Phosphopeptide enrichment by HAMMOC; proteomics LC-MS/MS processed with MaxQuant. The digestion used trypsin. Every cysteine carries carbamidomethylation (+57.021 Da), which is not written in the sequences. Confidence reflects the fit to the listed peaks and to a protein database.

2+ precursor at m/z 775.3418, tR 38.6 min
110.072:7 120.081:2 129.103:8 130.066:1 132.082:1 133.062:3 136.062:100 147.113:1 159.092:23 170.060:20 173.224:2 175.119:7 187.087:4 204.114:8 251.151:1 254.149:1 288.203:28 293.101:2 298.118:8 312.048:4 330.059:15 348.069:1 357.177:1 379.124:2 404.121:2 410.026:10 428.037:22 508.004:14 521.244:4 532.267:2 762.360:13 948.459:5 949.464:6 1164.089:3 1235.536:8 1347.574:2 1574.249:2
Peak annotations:
ion	m/z
Imm-W	159.092
y1	175.119
y2	288.203
b2-NH3	298.118
y4	532.267
y6	762.360
y8	948.459
y11	1235.536
Top candidate: WQDGDSVTEEDIR
Est. probability: 0.99
Competing matches: none
Mods: none; Molecular formula: C64H96N18O27; Matched intensity: 27%; Bond coverage: 6 of 12; Precursor neutral mass: 1548.669 Da